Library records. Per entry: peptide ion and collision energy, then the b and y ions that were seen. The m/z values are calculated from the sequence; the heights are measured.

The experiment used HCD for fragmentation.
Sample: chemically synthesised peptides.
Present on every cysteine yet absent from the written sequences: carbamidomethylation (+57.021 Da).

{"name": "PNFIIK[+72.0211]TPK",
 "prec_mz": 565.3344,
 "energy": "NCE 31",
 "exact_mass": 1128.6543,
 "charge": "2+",
 "mass_to_charge": [212.103,147.113,345.213,244.166,658.413,771.497,472.255,545.329,918.566,1032.609,393.231,329.710],
 "i": [999,841,547,482,418,294,293,280,271,236,72,67],
 "ion": ["b2","y1","y3","y2","y5","y6","b4","y4","y7","y8","b6++","y5++"]}

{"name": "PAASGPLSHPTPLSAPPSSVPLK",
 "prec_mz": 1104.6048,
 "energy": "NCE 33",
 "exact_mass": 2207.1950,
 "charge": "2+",
 "mass_to_charge": [357.250,824.488,1384.722,818.416,1390.794,147.113,260.197,1016.516,1851.960,1752.891,1192.694,913.015,1527.853,727.435,240.134,169.097,1293.741,741.391,1614.885,895.525,1226.653],
 "i": [999,497,488,408,394,186,142,122,119,114,75,70,70,66,62,61,61,59,55,51,50],
 "ion": ["y3","y8","b15","b9","y14","y1","y2","b11","b20","b19","y12","y18++","y15","y7","b3","b2","y13","b16++","y16","y9","b13"]}

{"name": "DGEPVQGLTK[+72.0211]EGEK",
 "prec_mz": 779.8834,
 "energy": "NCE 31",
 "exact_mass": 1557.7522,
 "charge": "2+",
 "mass_to_charge": [933.489,1061.547,763.383,1257.668,629.338,333.177,147.113,173.056,626.278,462.219,531.277,693.859,662.336,1160.616,302.098,580.812,498.219,876.467,642.309,549.277],
 "i": [999,742,573,559,536,354,352,322,220,214,199,151,134,108,94,82,76,35,18,16],
 "ion": ["y8","y9","y6","y11","y11++","y3","y1","b2","b6","y4","y9++","y12++","y5","y10","b3","y10++","b5","y7","b12++","b10++"]}

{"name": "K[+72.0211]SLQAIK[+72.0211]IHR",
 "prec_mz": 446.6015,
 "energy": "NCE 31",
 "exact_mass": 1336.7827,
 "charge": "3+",
 "mass_to_charge": [201.123,175.119,312.178,625.378,313.193,600.335,425.262,809.499,401.239,357.213,525.825,288.155,156.593,405.253,265.153,738.462,569.341,469.283,529.298,937.558,713.419,213.135,369.735],
 "i": [999,201,159,140,110,110,93,86,70,45,44,43,33,33,30,20,20,19,16,15,15,13,2],
 "ion": ["b3++","y1","y2","y4","y4++","b5","y3","y6","b3","b6++","y8++","b2","y2++","y6++","b4++","y5","y9++","y7++","b4","y7","b6","y3++","y5++"]}

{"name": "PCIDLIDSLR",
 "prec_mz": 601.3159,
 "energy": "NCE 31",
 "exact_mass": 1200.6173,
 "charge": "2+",
 "mass_to_charge": [258.091,944.541,175.119,831.457,1104.572,716.430,375.235,490.262,371.175,603.346,486.202,288.203,599.286,914.429,472.774],
 "i": [999,754,735,723,480,350,325,318,273,263,193,86,42,12,10],
 "ion": ["b2","y8","y1","y7","y9","y6","y3","y4","b3","y5","b4","y2","b5","b8","y8++"]}

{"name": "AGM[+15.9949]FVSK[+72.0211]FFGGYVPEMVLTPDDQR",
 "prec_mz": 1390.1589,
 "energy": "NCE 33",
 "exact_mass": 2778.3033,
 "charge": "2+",
 "mass_to_charge": [303.178,1300.620,630.284,731.332,844.416,276.101,418.204,1399.689,1676.795,423.170,175.119,522.238,1823.863,943.484,1074.525,1619.773,1970.932,809.386,1075.521,956.455,1562.752,609.270,810.390,1203.567],
 "i": [999,876,687,258,218,213,192,187,181,169,140,135,127,122,110,107,82,66,60,51,44,42,35,31],
 "ion": ["y2","y11","y5","y6","y7","b3","y3","y12","y15","b4","y1","b5","y16","y8","y9","y14","y17","b7","b19++","b8","y13","b6","y14++","y10"]}

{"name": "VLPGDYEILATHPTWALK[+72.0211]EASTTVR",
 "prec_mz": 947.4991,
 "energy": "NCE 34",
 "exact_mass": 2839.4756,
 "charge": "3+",
 "mass_to_charge": [1531.812,175.119,963.511,763.394,1076.595,634.352,1147.632,1333.689,1333.711,1434.759,1314.669,1668.870,213.160,977.523,563.315,1034.065,766.409,1266.142,920.981,1180.118,1769.918,1840.955,834.939,375.235,885.463,367.234,476.283,274.187],
 "i": [999,405,379,365,348,340,325,216,216,179,163,159,158,154,143,122,111,109,90,85,83,80,72,65,58,50,33,32],
 "ion": ["y13","y1","y8","y7","y9","y6","y10","b24++","y11","y12","y23++","y14","b2","y17++","y5","y18++","y13++","y22++","y16++","y20++","y15","y16","y14++","y3","y15++","b4","y4","y2"]}

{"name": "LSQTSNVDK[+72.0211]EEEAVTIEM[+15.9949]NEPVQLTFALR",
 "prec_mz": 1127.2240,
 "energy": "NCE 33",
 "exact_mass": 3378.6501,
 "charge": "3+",
 "mass_to_charge": [1044.620,175.119,1287.706,607.356,848.499,720.440,1173.663,1563.784,506.309,730.373,359.240,1434.741,288.203,430.230,1045.516,1432.644,522.814,652.304,1546.734,1777.915,1676.868,752.344,1503.681,947.567,845.400,329.182,201.123],
 "i": [999,196,194,179,178,142,141,116,114,104,98,71,69,57,49,41,41,39,39,38,37,34,34,29,25,23,22],
 "ion": ["y9","y1","y11","y5","y7","y6","y10","y13","y4","b7","y3","y12","y2","b4","b9","b12","y9++","b11++","b27++","y15","y14","b13++","b13","y8","b8","b3","b2"]}

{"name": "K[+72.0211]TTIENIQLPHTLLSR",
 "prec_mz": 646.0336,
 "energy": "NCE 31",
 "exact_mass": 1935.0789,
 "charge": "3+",
 "mass_to_charge": [646.378,175.119,823.478,412.243,302.171,1064.621,936.562,488.319,589.356,589.367,375.235,710.899,817.965,726.426,1291.748,645.345,532.814,262.151,767.441,380.198,516.303,868.489,468.785,363.716,759.388,557.311,295.187,674.367,323.176],
 "i": [999,248,212,79,76,53,51,45,39,39,31,27,22,19,16,16,15,14,14,14,12,11,11,11,10,4,4,3,1],
 "ion": ["y11++","y1","y7","y7++","b2","y9","y8","y4","y10++","y5","y3","y12++","y14++","y6","y11","b5","y9++","y2","y13++","b6++","b4","y15++","y8++","y6++","b6","b9++","y5++","b11++","b5++"]}

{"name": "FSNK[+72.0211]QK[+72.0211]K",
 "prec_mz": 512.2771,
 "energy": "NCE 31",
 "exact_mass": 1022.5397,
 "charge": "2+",
 "mass_to_charge": [876.479,789.446,347.229,675.404,147.113,235.108,475.287,395.227,438.743,549.267,349.151,338.205,677.325,339.166],
 "i": [999,869,520,466,450,373,293,139,106,103,52,46,35,17],
 "ion": ["y6","y5","y2","y4","y1","b2","y3","y5++","y6++","b4","b3","y4++","b5","b5++"]}

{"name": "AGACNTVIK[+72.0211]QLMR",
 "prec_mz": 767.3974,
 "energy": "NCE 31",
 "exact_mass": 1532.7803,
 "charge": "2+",
 "mass_to_charge": [175.119,860.502,747.418,959.571,129.066,547.302,1060.618,1174.661,200.103,306.159,419.243,987.493],
 "i": [999,833,705,480,397,308,278,274,215,193,170,29],
 "ion": ["y1","y6","y5","y7","b2","y4","y8","y9","b3","y2","y3","b9"]}

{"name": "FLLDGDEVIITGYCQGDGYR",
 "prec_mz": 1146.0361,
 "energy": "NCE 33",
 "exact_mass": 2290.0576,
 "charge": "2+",
 "mass_to_charge": [1176.474,1289.558,395.204,1402.642,1075.426,261.160,175.119,1501.710,855.341,1630.753,567.252,1018.405,889.430,790.362,661.319,489.271,695.311,374.244,1802.801,546.292,1917.828,1745.780,1002.514,338.182],
 "i": [999,915,818,735,619,404,252,203,181,151,131,123,120,105,96,85,76,69,68,49,47,39,36,29],
 "ion": ["y10","y11","y3","y12","y9","b2","y1","y13","y7","y14","y5","y8","b8","b7","b6","b4","y6","b3","y16","b5","y17","y15","b9","y2"]}

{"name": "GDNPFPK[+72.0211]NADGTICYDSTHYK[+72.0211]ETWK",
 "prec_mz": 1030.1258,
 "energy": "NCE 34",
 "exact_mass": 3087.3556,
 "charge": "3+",
 "mass_to_charge": [287.099,384.151,926.462,434.240,1063.521,763.398,1251.600,1529.691,563.282,1366.627,333.192,147.113,173.056,1164.568,532.264,626.304,531.220,1689.721,765.349,845.364,1960.875],
 "i": [999,728,559,460,395,375,319,301,300,293,276,217,179,151,110,92,87,77,59,59,56],
 "ion": ["b3","b4","y6","y3","y7","y5","y9","y11","y4","y10","y2","y1","b2","y8","y7++","y9++","b5","y12","y11++","y12++","y15"]}